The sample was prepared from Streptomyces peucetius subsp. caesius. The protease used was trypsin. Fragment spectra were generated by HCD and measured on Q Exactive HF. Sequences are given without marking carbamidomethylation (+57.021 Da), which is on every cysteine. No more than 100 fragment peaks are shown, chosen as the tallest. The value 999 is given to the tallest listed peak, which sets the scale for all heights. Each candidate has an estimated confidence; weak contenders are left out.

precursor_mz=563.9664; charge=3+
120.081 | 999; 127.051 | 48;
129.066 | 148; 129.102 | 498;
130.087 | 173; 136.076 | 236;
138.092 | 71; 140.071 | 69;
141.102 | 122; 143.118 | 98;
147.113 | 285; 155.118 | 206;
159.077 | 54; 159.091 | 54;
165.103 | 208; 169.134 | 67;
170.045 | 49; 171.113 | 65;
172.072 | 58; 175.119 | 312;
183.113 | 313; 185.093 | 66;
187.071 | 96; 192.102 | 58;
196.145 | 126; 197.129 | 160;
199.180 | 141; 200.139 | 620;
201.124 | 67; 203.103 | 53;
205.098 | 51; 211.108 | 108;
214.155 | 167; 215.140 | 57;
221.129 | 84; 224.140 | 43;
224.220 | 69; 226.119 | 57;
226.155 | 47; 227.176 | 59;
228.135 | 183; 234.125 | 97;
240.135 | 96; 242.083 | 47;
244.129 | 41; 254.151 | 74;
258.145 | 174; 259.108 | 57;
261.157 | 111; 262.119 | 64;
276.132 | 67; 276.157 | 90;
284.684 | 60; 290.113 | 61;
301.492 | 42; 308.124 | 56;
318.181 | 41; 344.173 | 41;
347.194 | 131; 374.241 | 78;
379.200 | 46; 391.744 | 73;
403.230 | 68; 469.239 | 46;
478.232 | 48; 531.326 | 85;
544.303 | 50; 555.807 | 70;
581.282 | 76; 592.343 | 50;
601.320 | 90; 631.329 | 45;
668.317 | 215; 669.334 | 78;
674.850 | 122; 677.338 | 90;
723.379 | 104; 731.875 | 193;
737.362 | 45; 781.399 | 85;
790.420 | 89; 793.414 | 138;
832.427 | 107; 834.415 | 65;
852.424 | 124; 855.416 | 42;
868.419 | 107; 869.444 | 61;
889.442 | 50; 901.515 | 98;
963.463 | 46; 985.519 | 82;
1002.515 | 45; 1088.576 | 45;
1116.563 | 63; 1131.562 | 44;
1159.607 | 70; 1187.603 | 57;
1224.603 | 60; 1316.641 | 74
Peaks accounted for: 120.081: imm. F, 200.139: a2, 129.102: y1-H2O, 147.113: y1, 731.875: y13 2+, 228.135: b2, 258.145: y2-H2O, 130.087: y1-NH3, 347.194: y3, 674.850: y12 2+, 211.108: b2-NH3, 832.427: y8, 276.157: y2, 601.320: y11 2+, 544.303: y10 2+, 478.232: y4
First choice: NLNFNVRPGSLMAEK
Confidence in the match: near certain
Close rivals: none
Formula: C73H120N22O22S
Calculated mass: 1688.8668 Da
Precursor mass error: +6.2 ppm
Intensity explained: 35%
Bond coverage: 9 of 14
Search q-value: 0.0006
Observed mass: 1688.877 Da
Residues whose order the peaks leave open: N1-L2, V6-R7, P8-L11